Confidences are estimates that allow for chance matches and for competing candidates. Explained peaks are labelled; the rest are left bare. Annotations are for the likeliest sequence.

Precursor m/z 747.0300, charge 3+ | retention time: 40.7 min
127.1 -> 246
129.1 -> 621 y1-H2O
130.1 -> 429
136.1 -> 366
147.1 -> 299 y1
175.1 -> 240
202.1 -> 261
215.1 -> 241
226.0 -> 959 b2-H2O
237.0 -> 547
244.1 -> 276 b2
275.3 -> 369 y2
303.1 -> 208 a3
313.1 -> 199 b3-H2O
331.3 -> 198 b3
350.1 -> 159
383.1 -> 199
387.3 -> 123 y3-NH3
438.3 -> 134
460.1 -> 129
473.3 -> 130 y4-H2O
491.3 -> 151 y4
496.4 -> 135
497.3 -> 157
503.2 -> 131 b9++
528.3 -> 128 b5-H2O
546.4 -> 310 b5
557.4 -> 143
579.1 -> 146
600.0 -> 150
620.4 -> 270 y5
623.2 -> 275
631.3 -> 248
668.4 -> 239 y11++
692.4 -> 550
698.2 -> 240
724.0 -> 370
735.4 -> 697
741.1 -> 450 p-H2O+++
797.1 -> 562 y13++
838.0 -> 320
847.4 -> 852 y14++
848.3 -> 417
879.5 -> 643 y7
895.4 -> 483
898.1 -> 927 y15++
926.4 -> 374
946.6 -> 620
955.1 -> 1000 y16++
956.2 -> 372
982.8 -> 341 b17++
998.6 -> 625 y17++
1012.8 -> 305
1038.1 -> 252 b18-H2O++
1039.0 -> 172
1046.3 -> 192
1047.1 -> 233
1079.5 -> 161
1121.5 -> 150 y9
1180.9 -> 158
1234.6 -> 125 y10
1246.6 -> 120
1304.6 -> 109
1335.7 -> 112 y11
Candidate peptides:
1. [Acetyl]-SNSNTTQETLEIMKESEKK (firm)
PTMs: acetylation on the N-terminus; Mass error: -0.2 ppm; Intensity explained: 51%; Precursor neutral mass: 2238.068 Da; Residues whose order the peaks leave open: S1-N2, Q7-E8, E11-I12, M13-K14, S16-E17

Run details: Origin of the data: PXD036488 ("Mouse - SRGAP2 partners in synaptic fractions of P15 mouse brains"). The sample derives from Mus musculus. The sample: strain: Swiss; material: brain synaptic membrane fraction; time: postnatal day 15; extract: co-immunoprecipitation, on-bead tryptic digest. Cleavage enzyme: trypsin. Measured on Orbitrap Fusion (HCD). Fragment masses are of low resolution, good to about 0.5 m/z.